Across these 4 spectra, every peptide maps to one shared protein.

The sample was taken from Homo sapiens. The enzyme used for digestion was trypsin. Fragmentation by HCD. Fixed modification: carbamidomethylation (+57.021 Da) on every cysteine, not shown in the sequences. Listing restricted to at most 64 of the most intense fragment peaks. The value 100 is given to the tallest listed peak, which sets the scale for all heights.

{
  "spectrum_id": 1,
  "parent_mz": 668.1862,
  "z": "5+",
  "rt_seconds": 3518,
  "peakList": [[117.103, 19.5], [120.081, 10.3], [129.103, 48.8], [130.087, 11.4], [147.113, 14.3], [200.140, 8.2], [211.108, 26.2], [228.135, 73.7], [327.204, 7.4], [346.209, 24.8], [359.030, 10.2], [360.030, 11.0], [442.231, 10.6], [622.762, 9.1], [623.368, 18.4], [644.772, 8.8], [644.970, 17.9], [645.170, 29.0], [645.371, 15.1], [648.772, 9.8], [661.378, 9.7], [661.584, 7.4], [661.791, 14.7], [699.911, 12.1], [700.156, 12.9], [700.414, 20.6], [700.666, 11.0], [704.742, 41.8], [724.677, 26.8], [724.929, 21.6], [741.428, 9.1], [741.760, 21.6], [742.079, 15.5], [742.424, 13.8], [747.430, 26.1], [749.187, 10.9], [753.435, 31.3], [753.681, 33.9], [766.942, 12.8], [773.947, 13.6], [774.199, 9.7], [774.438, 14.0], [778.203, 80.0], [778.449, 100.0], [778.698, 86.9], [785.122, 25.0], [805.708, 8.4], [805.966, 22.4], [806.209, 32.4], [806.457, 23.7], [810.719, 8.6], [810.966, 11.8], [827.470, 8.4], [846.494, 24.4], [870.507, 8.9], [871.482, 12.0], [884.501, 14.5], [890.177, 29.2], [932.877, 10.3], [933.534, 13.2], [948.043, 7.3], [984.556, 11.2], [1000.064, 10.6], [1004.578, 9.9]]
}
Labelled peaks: {"y1": 147.113, "y3": 346.209, "y15++": 870.507, "y16+++": 623.368, "y17++": 1000.064, "y18+++": 704.742, "y19+++": 747.430, "y20+++": 785.122, "y22+++": 846.494, "y23+++": 890.177, "y24+++": 932.877, "y27^5": 622.762, "b2": 228.135, "b3": 327.204, "b4": 442.231, "b8": 871.482, "b9": 984.556, "y1-H2O": 129.103, "y1-NH3": 130.087, "b2-NH3": 211.108, "b12-NH3++": 661.378, "a2": 200.140}
Potential peptides: {"VQVDVKMAILQIMKELNKRGRVLVNDAQK": "99%"}

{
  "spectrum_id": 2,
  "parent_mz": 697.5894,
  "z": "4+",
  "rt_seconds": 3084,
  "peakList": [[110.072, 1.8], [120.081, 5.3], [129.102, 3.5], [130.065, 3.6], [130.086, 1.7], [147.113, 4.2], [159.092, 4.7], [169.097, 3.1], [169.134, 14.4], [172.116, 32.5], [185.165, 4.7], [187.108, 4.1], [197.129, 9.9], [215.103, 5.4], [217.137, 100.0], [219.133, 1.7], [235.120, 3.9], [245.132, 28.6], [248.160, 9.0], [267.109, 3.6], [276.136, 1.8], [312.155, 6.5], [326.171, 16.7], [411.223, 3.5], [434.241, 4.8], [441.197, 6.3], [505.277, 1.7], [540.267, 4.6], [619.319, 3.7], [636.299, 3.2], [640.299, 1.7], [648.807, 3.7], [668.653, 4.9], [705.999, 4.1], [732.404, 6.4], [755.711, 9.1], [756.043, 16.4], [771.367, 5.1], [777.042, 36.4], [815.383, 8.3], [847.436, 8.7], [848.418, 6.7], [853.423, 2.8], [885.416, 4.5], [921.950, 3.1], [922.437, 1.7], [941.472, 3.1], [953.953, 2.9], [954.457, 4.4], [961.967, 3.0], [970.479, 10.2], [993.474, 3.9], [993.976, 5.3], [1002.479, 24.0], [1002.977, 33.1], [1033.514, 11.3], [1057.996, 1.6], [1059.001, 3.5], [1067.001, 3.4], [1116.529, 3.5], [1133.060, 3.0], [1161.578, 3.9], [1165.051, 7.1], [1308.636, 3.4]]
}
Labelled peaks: {"y1": 147.113, "y2": 248.160, "y3": 434.241, "y4": 505.277, "y5": 619.319, "y6": 732.404, "y7": 847.436, "y8": 1033.514, "y9": 1161.578, "y10": 1308.636, "y14++": 885.416, "y15++": 953.953, "y15+++": 636.299, "y16++": 1002.479, "y16+++": 668.653, "y17++": 1067.001, "y18++": 1116.529, "y19++": 1165.051, "y19+++": 777.042, "y20+++": 815.383, "y21+++": 848.418, "b2": 245.132, "y1-H2O": 129.102, "y1-NH3": 130.086, "y14-CH4SO++": 853.423, "y15-CH4SO++": 921.950, "y16-CH4SO++": 970.479, "y16-H2O++": 993.474, "y16-NH3++": 993.976, "y17-H2O++": 1057.996, "y19-CH4SO++": 1133.060, "b16-H2O++": 961.967, "a2": 217.137, "int PV-CO": 169.134, "int VD-CO": 187.108, "int PV": 197.129, "int VD": 215.103, "int PH": 235.120, "int M(ox)K": 276.136, "int VDP": 312.155, "int PVE": 326.171, "int VDPV": 411.223, "int DPVE": 441.197, "immonium H": 110.072, "immonium F": 120.081, "immonium W": 159.092, "y15++ iso1": 954.457, "y16++ iso1": 1002.977}
Potential peptides: {"MIVDPVEPHGEM(ox)KFQWDLNAWTK": "99%"}

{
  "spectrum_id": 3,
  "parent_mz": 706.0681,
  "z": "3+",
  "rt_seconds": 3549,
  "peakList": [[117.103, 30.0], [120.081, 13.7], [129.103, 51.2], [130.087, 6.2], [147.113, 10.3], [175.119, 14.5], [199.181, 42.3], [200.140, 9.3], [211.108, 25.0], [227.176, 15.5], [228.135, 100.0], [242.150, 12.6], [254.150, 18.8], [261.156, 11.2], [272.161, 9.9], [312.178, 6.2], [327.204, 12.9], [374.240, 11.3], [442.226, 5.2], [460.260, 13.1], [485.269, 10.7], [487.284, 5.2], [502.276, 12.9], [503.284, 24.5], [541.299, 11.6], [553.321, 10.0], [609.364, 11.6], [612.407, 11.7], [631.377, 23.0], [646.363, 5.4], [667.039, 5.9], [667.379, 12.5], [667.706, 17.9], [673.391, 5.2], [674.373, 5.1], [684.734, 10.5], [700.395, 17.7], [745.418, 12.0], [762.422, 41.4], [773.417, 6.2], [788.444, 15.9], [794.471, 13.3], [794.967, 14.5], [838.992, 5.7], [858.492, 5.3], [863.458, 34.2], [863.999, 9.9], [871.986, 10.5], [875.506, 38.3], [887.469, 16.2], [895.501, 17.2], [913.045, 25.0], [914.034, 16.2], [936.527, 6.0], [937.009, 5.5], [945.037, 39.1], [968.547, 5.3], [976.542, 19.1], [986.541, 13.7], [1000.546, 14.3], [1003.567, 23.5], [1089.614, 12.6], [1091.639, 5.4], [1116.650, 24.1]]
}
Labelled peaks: {"y1": 147.113, "y2": 261.156, "y3": 374.240, "y4": 503.284, "y5": 631.377, "y6": 762.422, "y7": 875.506, "y8": 1003.567, "y9": 1116.650, "y15++": 895.501, "y16++": 945.037, "b2": 228.135, "b3": 327.204, "b4": 442.226, "b5": 541.299, "b8": 887.469, "b9": 1000.546, "b15++": 871.986, "y1-H2O": 129.103, "y1-NH3": 130.087, "y4-H2O": 485.269, "y8-NH3": 986.541, "y16-NH3++": 936.527, "b2-NH3": 211.108, "b17-H2O++": 976.542, "a2": 200.140, "precursor-CH4SO+++": 684.734, "precursor-NH3+++": 700.395, "int IL-CO": 199.181, "int IL": 227.176, "int LQ": 242.150, "int KM(ox)AI": 460.260}
Potential peptides: {"VQVDVKM(ox)AILQIMKELNK": "99%"}

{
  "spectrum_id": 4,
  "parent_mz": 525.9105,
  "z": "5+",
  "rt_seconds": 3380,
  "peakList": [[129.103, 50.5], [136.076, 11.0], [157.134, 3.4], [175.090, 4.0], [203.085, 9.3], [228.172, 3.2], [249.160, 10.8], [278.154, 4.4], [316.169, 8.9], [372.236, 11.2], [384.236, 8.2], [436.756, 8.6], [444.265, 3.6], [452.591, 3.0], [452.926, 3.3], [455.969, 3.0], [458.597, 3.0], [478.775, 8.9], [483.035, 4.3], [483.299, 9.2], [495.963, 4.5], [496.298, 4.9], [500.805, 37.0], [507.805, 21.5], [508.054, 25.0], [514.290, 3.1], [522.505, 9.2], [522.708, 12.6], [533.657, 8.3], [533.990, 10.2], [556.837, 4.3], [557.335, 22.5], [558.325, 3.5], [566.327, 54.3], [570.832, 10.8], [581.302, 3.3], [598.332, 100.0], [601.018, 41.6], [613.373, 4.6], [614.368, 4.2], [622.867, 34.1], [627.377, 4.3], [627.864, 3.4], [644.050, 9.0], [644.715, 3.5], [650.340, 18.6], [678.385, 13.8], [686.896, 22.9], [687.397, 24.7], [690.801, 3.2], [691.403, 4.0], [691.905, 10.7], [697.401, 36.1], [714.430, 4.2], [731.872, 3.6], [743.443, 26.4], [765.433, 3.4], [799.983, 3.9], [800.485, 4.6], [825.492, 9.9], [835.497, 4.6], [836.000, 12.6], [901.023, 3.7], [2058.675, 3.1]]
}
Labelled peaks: {"y6++": 372.236, "y7++": 436.756, "y8++": 500.805, "y9++": 566.327, "y10++": 622.867, "y11++": 686.896, "y12++": 743.443, "y12+++": 495.963, "y13++": 799.983, "y13+++": 533.657, "y14++": 835.497, "y14+++": 557.335, "y15++": 901.023, "y15+++": 601.018, "b3": 384.236, "b4": 483.299, "b5": 598.332, "b6": 697.401, "b7": 825.492, "b8++": 478.775, "b9++": 514.290, "b10++": 570.832, "b11++": 627.377, "b12++": 691.403, "y11-NH3++": 678.385, "b5-NH3": 581.302, "precursor-NH3^5": 522.505, "int MA-CO": 175.090, "int MA": 203.085, "int VK": 228.172, "int MAI": 316.169, "int KMAI": 444.265, "y12+++ iso1": 496.298, "precursor-NH3^5 iso1": 522.708, "y13+++ iso1": 533.990, "y11++ iso1": 687.397, "y13++ iso1": 800.485}
Potential peptides: {"RVQVDVKMAILQIMKELNKRGR": "99%"}

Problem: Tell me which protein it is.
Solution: Transcription intermediary factor 1-beta (TRIM28, Q13263).

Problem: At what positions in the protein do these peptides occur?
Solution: RVQVDVKMAILQIMKELNKRGR (290-311), VQVDVKMAILQIMKELNK (291-308), VQVDVKMAILQIMKELNKRGRVLVNDAQK (291-319), MIVDPVEPHGEMKFQWDLNAWTK (378-400).

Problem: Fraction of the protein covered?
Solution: 53 of 835 residues; coverage 6%.